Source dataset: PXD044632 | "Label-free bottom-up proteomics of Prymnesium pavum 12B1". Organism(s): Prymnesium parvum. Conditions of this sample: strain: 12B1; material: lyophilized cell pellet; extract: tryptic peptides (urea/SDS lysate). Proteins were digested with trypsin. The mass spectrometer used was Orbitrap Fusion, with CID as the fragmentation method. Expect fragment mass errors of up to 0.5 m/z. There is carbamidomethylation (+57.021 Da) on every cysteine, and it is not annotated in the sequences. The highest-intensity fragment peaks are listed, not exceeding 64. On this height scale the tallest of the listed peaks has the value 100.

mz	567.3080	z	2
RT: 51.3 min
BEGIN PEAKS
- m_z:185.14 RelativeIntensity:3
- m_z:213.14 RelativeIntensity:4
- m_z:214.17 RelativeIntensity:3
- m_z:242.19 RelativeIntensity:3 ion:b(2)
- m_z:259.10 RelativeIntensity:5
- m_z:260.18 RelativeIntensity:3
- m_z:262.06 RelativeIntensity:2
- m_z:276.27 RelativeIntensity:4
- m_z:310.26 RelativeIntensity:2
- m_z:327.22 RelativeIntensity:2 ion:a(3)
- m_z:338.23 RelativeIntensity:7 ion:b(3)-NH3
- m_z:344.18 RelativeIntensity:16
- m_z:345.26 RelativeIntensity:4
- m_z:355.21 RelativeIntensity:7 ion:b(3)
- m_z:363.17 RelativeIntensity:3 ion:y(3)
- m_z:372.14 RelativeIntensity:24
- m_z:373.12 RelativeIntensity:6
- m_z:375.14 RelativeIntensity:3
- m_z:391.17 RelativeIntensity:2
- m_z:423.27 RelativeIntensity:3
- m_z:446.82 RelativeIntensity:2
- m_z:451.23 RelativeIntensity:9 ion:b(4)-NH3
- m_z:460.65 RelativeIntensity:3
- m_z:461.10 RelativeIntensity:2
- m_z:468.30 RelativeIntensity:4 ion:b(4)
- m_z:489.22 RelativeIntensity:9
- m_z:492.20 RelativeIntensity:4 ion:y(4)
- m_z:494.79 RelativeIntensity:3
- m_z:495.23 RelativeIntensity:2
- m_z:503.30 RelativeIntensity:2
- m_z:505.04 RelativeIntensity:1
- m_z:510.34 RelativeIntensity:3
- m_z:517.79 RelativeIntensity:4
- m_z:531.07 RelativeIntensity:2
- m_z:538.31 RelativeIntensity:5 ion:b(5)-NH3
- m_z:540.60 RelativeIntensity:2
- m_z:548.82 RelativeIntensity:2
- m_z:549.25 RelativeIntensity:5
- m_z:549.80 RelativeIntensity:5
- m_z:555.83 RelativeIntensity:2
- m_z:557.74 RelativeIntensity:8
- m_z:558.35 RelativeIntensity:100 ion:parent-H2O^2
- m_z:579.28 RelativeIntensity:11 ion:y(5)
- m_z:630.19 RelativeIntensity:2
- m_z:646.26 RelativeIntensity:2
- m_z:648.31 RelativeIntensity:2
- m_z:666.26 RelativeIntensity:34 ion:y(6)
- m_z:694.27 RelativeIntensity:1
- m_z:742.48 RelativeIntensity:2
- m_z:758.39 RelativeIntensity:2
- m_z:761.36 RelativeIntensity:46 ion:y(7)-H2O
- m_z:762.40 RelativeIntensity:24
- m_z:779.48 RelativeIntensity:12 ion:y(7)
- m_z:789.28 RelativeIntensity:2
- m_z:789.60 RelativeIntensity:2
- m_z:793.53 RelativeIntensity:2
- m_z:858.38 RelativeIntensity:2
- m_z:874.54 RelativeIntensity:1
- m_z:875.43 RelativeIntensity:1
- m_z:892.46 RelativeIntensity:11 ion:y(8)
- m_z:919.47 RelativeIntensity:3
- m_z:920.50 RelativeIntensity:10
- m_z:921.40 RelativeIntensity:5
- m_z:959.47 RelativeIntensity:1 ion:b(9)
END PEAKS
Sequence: QLLLSSETSR
Confidence in the match: almost certain, 99%
Modified residues: none
Error: -6.5 ppm
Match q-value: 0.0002
Order not shown by the fragments: Q1-L2, T8-S9